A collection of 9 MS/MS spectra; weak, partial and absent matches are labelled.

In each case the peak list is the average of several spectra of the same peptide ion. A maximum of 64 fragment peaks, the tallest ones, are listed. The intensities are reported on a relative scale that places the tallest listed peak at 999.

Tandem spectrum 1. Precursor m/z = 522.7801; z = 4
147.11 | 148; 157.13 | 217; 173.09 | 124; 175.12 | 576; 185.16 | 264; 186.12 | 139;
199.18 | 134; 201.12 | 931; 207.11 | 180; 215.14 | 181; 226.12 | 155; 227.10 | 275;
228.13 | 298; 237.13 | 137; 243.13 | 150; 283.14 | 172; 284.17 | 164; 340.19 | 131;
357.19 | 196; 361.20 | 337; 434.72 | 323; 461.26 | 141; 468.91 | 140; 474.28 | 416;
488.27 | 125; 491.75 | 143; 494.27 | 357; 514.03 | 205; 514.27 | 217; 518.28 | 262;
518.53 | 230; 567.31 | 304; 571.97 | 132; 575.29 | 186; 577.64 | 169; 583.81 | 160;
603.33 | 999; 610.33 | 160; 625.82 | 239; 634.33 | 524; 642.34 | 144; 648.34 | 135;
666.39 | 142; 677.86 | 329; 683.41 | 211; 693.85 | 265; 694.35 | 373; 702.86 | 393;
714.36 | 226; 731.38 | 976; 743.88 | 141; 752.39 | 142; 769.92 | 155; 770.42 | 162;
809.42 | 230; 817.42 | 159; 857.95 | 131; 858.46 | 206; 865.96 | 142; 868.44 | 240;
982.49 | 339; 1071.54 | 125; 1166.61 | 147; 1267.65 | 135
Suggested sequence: KDILN[Deamidated]VHTAINHQEIWR, confident, 99%
Calculated mass: 2087.0912 Da; Order not fixed by the main ion series: K1-N5, A9-I10
Assignments: 175.12 is y1 | 361.20 is y2 | 474.28 is y3 | 603.33 is y4 | 731.38 is y5 | 868.44 is y6 | 434.72 is y6++ | 982.49 is y7 | 491.75 is y7++ | 1166.61 is y9 | 583.81 is y9++ | 1267.65 is y10 | 634.33 is y10++ | 702.86 is y11++ | 468.91 is y11+++ | 752.39 is y12++ | 714.36 is y5-NH3 | 357.19 is y5-H2O++ | 575.29 is y9-NH3++ | 625.82 is y10-NH3++ | 693.85 is y11-H2O++ | 694.35 is y11-NH3++ | 743.88 is y12-NH3++ | 226.12 is b2-H2O | 227.10 is b2-NH3 | 340.19 is b3-NH3 | 567.31 is b5-H2O | 666.39 is b6-H2O | 488.27 is b9-H2O++ | 518.28 is prec-H2O++++ | 173.09 is internal TA | 215.14 is internal EI-CO | 228.13 is internal IN | 237.13 is internal VH | 243.13 is internal EI | 518.53 is prec-H2O++++ iso1

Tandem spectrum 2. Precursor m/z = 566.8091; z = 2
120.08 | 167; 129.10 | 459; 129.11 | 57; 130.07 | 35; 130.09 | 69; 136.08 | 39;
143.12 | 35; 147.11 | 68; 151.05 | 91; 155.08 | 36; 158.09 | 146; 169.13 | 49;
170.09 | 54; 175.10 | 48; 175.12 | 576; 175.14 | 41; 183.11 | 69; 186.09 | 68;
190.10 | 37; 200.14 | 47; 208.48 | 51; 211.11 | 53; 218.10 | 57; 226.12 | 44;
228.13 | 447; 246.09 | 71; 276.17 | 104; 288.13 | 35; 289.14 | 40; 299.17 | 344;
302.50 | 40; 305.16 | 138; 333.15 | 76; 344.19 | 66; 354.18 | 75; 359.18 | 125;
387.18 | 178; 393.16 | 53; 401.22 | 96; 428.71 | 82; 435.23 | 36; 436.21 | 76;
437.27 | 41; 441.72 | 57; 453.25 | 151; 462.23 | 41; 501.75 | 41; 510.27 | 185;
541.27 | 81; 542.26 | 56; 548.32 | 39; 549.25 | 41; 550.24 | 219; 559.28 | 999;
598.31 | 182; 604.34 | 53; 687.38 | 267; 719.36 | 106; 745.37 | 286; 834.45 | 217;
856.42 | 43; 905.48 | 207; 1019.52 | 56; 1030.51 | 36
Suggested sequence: INAFKPTADR, confident, 99%
Calculated mass: 1131.6037 Da; Order not fixed by the main ion series: T7-D9
Assignments: 175.12 is y1 | 462.23 is y4 | 559.28 is y5 | 687.38 is y6 | 344.19 is y6++ | 834.45 is y7 | 905.48 is y8 | 453.25 is y8++ | 1019.52 is y9 | 510.27 is y9++ | 228.13 is b2 | 299.17 is b3 | 158.09 is y1-NH3 | 541.27 is y5-H2O | 542.26 is y5-NH3 | 501.75 is y9-NH3++ | 211.11 is b2-NH3 | 200.14 is a2 | 186.09 is internal NA | 276.17 is internal FK | 333.15 is internal NAF | 120.08 is imm. F | 129.11 is imm. R

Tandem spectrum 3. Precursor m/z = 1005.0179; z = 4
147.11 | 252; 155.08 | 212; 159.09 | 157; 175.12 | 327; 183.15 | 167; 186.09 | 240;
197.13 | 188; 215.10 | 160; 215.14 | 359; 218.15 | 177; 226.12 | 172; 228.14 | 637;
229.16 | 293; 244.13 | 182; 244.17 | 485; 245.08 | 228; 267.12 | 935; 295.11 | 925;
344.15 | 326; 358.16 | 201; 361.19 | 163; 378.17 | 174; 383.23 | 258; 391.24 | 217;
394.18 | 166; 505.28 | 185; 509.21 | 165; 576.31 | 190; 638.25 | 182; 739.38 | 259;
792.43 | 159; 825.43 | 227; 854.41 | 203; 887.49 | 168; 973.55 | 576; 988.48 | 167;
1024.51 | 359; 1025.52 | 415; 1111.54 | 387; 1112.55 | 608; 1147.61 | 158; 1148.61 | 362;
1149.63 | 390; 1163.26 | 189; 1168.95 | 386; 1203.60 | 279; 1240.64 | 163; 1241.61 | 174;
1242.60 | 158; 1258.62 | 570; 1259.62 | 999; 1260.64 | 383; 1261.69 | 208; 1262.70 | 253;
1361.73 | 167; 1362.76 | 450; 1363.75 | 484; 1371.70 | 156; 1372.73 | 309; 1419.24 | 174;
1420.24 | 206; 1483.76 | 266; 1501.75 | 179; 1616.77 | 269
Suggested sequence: INVDAPGNTGLQNNLALLLFSSDRRDEGFAVLEQMAK, possible, 60%
Assignments: 147.11 is y1 | 218.15 is y2 | 825.43 is y14++ | 1419.24 is y25++ | 1168.95 is y32+++ | 228.14 is b2 | 1147.61 is y20-H2O++

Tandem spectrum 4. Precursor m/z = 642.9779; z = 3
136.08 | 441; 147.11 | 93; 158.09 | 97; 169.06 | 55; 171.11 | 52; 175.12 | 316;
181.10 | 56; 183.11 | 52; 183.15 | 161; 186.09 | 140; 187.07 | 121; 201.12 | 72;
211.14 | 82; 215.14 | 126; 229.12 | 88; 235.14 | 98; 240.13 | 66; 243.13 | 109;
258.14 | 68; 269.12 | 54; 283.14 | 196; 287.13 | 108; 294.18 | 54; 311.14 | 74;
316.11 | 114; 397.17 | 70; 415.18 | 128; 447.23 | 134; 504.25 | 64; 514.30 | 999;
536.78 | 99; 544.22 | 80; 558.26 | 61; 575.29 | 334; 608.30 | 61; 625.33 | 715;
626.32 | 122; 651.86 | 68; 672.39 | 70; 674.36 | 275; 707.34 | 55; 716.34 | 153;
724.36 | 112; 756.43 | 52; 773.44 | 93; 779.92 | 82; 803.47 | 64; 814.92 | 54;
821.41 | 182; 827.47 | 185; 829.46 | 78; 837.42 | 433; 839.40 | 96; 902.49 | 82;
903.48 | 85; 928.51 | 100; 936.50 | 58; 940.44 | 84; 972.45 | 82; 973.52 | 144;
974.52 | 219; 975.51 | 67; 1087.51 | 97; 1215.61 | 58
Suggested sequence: IEQN[Deamidated]YSGPTVYVQNASR, probable, 90%
Calculated mass: 1925.9119 Da; Order not fixed by the main ion series: I1-E2, Q3-T9, N14-S16
Assignments: 175.12 is y1 | 447.23 is y4 | 575.29 is y5 | 674.36 is y6 | 837.42 is y7 | 936.50 is y8 | 243.13 is b2 | 158.09 is y1-NH3 | 558.26 is y5-NH3 | 215.14 is a2 | 136.08 is imm. Y

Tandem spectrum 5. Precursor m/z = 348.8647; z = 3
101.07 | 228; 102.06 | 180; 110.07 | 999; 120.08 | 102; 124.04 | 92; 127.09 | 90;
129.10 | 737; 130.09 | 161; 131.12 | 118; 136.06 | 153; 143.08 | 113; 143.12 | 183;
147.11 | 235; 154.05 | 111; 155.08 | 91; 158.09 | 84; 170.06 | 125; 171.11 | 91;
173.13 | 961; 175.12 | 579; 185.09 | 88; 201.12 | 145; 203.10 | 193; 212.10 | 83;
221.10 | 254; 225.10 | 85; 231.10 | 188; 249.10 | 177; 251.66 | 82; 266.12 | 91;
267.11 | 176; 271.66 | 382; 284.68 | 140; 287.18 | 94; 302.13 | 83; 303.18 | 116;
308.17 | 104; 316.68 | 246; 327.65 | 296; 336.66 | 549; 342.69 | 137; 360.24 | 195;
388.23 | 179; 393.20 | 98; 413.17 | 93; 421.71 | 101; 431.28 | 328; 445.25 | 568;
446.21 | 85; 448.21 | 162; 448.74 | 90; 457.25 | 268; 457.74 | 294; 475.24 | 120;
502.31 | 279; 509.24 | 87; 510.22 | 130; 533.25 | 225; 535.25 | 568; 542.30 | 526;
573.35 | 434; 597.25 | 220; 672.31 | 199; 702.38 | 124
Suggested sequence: IQTEAAAGRK, confident, 99%
Calculated mass: 1043.5724 Da; Order not fixed by the main ion series: I1-T3, G8-R9
Assignments: 147.11 is y1 | 360.24 is y3 | 431.28 is y4 | 502.31 is y5 | 251.66 is y5++ | 573.35 is y6 | 287.18 is y6++ | 702.38 is y7 | 129.10 is y1-H2O | 130.09 is y1-NH3 | 342.69 is y7-H2O++ | 457.25 is y9-H2O++ | 457.74 is y9-NH3++ | 101.07 is imm. Q | 102.06 is imm. E

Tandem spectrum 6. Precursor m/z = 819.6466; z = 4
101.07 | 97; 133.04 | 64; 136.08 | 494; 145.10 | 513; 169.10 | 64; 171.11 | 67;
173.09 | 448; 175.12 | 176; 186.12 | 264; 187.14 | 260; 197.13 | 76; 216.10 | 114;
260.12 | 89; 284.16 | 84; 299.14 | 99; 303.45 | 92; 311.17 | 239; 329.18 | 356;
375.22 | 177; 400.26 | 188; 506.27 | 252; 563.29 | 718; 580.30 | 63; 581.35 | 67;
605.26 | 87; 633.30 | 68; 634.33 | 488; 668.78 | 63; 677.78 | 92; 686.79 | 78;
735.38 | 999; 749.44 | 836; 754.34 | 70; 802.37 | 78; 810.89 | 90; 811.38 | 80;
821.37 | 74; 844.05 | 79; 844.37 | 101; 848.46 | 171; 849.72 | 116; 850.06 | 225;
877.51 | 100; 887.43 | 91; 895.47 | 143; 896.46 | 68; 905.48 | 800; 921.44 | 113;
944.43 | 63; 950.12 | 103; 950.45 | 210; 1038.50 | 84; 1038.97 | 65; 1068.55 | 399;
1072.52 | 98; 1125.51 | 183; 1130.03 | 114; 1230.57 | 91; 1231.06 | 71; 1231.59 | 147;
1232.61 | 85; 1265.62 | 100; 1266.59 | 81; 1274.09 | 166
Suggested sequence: ITNVSTISSNN[Deamidated]GC[Carbamidomethyl]HPGGLTVNNC[Carbamidomethyl]QPAGHVLR, probable, 85%; alternatively ITNVSTISSN[Deamidated]NGC[Carbamidomethyl]HPGGLTVNNC[Carbamidomethyl]QPAGHVLR, unlikely, 5%
Calculated mass: 3274.5571 Da; Order not fixed by the main ion series: I1-N3, S5-T6, S9-N10, G12-H14, P15-V20, N21-C23, P25-A26, G27-L30
Assignments for the leading candidate: 175.12 is y1 | 581.35 is y5 | 749.44 is y7 | 375.22 is y7++ | 877.51 is y8 | 1265.62 is y11 | 633.30 is y11++ | 895.47 is y17++ | 1072.52 is y20++ | 1130.03 is y21++ | 1230.57 is y23++ | 1274.09 is y24++ | 849.72 is y24+++ | 887.43 is y25+++ | 950.12 is y27+++ | 329.18 is b3 | 197.13 is b2-H2O | 311.17 is b3-H2O | 187.14 is a2 | 101.07 is imm. Q | 133.04 is imm. C(cam) | 850.06 is y24+++ iso1 | 950.45 is y27+++ iso1 | 1231.06 is y23++ iso1

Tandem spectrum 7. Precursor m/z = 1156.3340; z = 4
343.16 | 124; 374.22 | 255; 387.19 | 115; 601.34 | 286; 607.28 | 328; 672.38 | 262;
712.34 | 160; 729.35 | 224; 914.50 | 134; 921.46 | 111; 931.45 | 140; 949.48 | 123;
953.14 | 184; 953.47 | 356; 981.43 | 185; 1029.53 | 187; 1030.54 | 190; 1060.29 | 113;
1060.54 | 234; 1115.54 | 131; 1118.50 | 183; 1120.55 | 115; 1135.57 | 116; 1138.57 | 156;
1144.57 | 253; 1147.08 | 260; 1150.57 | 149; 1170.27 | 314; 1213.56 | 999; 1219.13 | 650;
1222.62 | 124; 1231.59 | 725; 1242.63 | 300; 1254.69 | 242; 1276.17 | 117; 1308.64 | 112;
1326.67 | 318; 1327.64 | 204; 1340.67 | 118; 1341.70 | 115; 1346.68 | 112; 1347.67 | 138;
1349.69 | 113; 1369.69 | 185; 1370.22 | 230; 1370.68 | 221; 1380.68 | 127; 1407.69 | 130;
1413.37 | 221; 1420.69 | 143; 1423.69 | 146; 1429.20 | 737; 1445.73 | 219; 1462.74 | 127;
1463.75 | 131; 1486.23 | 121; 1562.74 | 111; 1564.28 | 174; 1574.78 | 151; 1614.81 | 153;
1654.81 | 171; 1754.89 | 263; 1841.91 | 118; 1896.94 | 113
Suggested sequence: ILTGDSELVAAKVC[Carbamidomethyl]HEVGLDAGEVVIGSDIETLSDDELANLAQR, probable, 90%
Calculated mass: 4621.3069 Da; Order not fixed by the main ion series: I1-G4, D5-A21, G22-I30, T32-L33, E37-L38, N40-L41, A42-R44
Assignments: 374.22 is y3 | 601.34 is y5 | 672.38 is y6 | 914.50 is y8 | 1029.53 is y9 | 1144.57 is y10 | 1231.59 is y11 | 1445.73 is y13 | 1574.78 is y14 | 1222.62 is y23++ | 1413.37 is y40+++ | 1326.67 is y12-H2O | 1327.64 is y12-NH3 | 1654.81 is y31-NH3++ | 387.19 is internal LTGD | 1030.54 is y9 iso1

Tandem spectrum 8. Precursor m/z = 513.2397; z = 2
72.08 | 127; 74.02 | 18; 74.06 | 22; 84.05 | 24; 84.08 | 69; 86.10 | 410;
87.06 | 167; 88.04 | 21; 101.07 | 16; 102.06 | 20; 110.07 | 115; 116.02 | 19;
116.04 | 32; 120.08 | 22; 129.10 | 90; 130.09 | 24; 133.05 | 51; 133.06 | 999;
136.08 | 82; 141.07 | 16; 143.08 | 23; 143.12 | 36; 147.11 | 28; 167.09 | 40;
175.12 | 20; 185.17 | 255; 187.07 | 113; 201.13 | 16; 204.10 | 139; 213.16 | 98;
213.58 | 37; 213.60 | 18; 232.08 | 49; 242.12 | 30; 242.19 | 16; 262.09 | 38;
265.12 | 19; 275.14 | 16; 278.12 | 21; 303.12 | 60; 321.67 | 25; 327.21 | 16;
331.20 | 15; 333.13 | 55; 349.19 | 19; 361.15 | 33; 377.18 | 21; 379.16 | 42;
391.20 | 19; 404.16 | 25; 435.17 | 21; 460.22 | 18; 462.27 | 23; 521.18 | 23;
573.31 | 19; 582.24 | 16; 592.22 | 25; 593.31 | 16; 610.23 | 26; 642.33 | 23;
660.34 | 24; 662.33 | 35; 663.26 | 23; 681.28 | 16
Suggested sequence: IVGGYTC[Carbamidomethyl]AAN, confident, 99%
Calculated mass: 1024.4648 Da; Order not fixed by the main ion series: I1-V2, Y5-T6
Assignments: 133.06 is y1 | 204.10 is y2 | 275.14 is y3 | 435.17 is y4 | 213.16 is b2 | 327.21 is b4 | 116.04 is y1-NH3 | 187.07 is y2-NH3 | 681.28 is y6-H2O | 573.31 is b6-H2O | 185.17 is a2 | 242.19 is a3 | 143.08 is internal AA | 232.08 is internal C[Carbamidomethyl]A | 262.09 is internal TC[Carbamidomethyl] | 265.12 is internal YT | 278.12 is internal GGY | 303.12 is internal C[Carbamidomethyl]AA | 333.13 is internal TC[Carbamidomethyl]A | 377.18 is internal VGGY | 379.16 is internal GGYT | 404.16 is internal TC[Carbamidomethyl]AA | 72.08 is imm. V | 74.06 is imm. T | 86.10 is imm. L/I | 87.06 is imm. N | 133.05 is imm. C(cam) | 136.08 is imm. Y

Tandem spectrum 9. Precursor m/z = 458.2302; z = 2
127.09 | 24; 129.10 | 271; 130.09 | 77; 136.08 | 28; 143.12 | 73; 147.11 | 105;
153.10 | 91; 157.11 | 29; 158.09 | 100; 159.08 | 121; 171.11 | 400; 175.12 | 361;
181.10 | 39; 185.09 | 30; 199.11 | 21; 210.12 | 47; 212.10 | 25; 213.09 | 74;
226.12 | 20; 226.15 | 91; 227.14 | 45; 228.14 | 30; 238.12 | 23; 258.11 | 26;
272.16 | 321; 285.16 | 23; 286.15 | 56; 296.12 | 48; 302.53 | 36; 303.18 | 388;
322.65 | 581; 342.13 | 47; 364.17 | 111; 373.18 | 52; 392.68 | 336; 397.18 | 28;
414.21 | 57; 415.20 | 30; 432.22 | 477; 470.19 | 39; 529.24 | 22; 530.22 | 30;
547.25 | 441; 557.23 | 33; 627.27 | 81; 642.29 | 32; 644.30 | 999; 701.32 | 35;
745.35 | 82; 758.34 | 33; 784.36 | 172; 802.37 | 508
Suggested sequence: IGTPDEQR, confident, 99%
Calculated mass: 914.4458 Da; Order not fixed by the main ion series: none
Assignments: 175.12 is y1 | 303.18 is y2 | 432.22 is y3 | 547.25 is y4 | 644.30 is y5 | 322.65 is y5++ | 745.35 is y6 | 373.18 is y6++ | 802.37 is y7 | 171.11 is b2 | 272.16 is b3 | 157.11 is y1-H2O | 158.09 is y1-NH3 | 285.16 is y2-H2O | 286.15 is y2-NH3 | 414.21 is y3-H2O | 415.20 is y3-NH3 | 529.24 is y4-H2O | 530.22 is y4-NH3 | 627.27 is y5-NH3 | 364.17 is y6-H2O++ | 784.36 is y7-H2O | 392.68 is y7-H2O++ | 153.10 is b2-H2O | 143.12 is a2 | 159.08 is internal GT | 181.10 is internal TP-H2O | 185.09 is internal PD-CO | 199.11 is internal TP | 213.09 is internal PD | 258.11 is internal EQ | 342.13 is internal PDE | 470.19 is internal PDEQ

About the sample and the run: Taxon: Escherichia coli. Peptide fragmentation: HCD.